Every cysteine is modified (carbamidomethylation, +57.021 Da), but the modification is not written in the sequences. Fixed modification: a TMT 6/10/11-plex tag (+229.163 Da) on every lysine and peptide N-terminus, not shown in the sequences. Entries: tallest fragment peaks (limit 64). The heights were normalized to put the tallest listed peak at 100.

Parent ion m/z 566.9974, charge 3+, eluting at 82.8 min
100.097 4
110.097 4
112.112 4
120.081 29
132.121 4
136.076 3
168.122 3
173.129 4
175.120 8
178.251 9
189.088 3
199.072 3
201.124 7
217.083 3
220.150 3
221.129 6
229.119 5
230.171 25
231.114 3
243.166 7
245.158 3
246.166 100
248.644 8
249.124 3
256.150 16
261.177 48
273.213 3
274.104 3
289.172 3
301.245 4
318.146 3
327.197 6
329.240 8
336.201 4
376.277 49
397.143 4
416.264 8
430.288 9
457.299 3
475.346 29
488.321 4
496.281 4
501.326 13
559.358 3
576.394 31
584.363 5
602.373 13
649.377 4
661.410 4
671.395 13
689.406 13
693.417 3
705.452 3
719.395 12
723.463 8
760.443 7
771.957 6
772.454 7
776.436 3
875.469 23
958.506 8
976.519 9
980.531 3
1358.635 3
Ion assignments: 376.277 is y1 | 576.394 is y3 | 475.346 is y2 | 120.081 is Imm-F | 230.171 is cleaved tag | 875.469 is b7 | 602.373 is b4 | 689.406 is b5 | 501.326 is b3 | 671.395 is b5-H2O | 430.288 is b2 | 976.519 is b8 | 723.463 is y4 | 329.240 is b1 | 958.506 is b8-H2O | 201.124 is internal TV | 760.443 is b6 | 221.129 is internal TF-CO | 584.363 is b4-H2O | 173.129 is internal TV-CO | 301.245 is a1 | 661.410 is a5 | 705.452 is y4-H2O | 274.104 is internal SAD | 217.083 is internal DT | 249.124 is internal TF | 189.088 is internal TS | 199.072 is internal DT-H2O | 231.114 is internal TF-H2O
Sequence: VTATSADTFTVK, probability 99%
Elemental formula: C70[13C]8H129N15[15N]2O24
Calculated mass: 1697.9605 Da
Mass error: +5.8 ppm
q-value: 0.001
Taxon: Desulfitobacterium hafniense
Peptide ends: one end was not made by the enzyme

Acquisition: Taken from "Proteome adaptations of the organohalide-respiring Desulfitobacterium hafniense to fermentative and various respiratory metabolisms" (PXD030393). Species of origin: Desulfitobacterium hafniense DCB-2. Conditions of this sample: strain: DCB-2; material: cells; extract: OFF-Gel peptide fraction; fraction: 06. The protein sample was treated with trypsin for digestion. Acquisition: HCD on Orbitrap Fusion Lumos.